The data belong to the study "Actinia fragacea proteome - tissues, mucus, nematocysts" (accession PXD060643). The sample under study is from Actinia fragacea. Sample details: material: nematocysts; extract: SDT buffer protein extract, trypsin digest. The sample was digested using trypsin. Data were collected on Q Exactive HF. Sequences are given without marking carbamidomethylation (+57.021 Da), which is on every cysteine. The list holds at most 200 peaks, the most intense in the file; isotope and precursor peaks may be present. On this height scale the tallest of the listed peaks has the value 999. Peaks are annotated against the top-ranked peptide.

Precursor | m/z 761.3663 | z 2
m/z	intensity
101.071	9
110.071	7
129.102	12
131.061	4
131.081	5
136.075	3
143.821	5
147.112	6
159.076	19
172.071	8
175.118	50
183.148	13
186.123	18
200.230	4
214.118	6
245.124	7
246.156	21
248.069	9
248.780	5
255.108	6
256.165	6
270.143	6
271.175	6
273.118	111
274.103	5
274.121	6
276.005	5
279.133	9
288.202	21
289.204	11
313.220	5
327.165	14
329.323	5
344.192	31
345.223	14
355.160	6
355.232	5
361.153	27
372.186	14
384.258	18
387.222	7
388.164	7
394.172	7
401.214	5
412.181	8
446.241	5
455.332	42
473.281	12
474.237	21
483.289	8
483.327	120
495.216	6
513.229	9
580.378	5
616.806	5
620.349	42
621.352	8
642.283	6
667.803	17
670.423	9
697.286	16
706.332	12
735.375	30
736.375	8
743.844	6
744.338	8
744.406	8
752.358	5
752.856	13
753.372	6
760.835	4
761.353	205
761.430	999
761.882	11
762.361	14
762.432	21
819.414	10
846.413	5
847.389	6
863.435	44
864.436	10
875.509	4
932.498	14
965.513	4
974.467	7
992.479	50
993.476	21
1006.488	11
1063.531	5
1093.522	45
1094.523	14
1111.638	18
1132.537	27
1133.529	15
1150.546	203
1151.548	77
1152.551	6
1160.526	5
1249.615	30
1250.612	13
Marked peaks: 175.118 = y(1) +R, 246.156 = y(2) +A, 345.223 = y(3) +V, 473.281 = y(4) +Q, 620.349 = y(5) +F, 735.375 = y(6) +D, 863.435 = y(7) +Q, 992.479 = y(8) +E, 1093.522 = y(9) +T, 1150.546 = y(10) +G, 1249.615 = y(11) +V, 159.076 = b(2) +TG, 273.118 = b(3) +N, 372.186 = b(4) +V, 846.413 = y(7)-NH3, 974.467 = y(8)-H2O, 1132.537 = y(10)-H2O, 255.108 = b(3)-H2O, 355.160 = b(4)-NH3, 412.181 = b(5)-NH3, 513.229 = b(6)-NH3, 131.081 = a(2), 245.124 = a(3), 344.192 = a(4), 752.358 = precursor-H2O^2+, 752.856 = precursor-NH3^2+, 172.071 = int. GN, 186.123 = int. NV-CO, 214.118 = int. NV, 446.241 = int. FQVA, 101.071 = imm Q, 274.121 = b(3) M+1, 621.352 = y(5) M+1, 736.375 = y(6) M+1, 864.436 = y(7) M+1, 993.476 = y(8) M+1, 1094.523 = y(9) M+1, 1151.548 = y(10) M+1, 1152.551 = y(10) M+2, 1250.612 = y(11) M+1
Match: TGNVGTEQDFQVAR (secure, 99%)
Modified residues: none
Molecular formula: C63H100N20O24
Precursor error: -2.6 ppm
Matched intensity: 35%
Bond coverage: 12 of 13
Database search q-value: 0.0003
Neutral mass: 1520.718 Da
Residues the ladder does not order: T1-G2